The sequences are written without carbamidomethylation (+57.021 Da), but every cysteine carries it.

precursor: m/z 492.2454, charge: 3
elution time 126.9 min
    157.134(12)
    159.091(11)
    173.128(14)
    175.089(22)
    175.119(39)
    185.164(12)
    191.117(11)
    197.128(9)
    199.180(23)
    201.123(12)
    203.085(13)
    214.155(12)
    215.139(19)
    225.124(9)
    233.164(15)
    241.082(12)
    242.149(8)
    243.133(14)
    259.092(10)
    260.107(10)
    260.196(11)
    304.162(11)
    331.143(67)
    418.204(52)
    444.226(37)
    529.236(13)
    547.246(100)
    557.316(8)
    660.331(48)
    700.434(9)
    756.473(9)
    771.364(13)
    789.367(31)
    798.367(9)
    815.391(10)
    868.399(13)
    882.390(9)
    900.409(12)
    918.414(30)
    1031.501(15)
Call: AMQIIEELENER
Probability correct: 0.99
Other contenders: n/a
Modifications: none
Elemental formula: C61H103N17O23S
Explained intensity: 79%
Backbone bonds with an ion: 10 of 11
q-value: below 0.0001
Protein's organism: Aquifex aeolicus
Neutral mass: 1473.714 Da
Order not fixed by the main ion series: A1-M2
Fragment annotation: 175.09 a2 | 175.12 y1 | 203.09 b2 | 214.16 internal-QI-28 | 215.14 internal-IE-28 | 225.12 internal-IE-18 | 241.08 internal-EE-18 | 242.15 internal-QI | 243.13 internal-IE | 259.09 internal-EE | 260.11 internal-MQ | 304.16 y2 | 331.14 b3 | 418.20 y3 | 444.23 b4 | 529.24 y4-18 | 547.25 y4 | 557.32 b5 | 660.33 y5 | 771.36 y6-18 | 789.37 y6 | 798.37 b7-17 | 815.39 b7 | 900.41 y7-18 | 918.41 y7 | 1031.50 y8

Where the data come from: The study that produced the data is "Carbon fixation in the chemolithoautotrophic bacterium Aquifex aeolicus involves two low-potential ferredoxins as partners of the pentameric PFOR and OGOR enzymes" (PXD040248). The sample is from Aquifex aeolicus. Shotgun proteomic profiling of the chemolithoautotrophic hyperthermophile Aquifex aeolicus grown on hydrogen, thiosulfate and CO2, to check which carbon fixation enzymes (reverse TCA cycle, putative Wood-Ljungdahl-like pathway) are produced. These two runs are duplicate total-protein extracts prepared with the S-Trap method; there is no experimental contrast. Recorded for this sample: strain: VF5; material: cells; medium: SME mineral medium with thiosulfate under H2/CO2; time: late exponential phase; extract: total protein extract (5% SDS), S-Trap digestion. Proteins were proteolysed with trypsin. Instrument used: Q Exactive. Fragmentation used: HCD.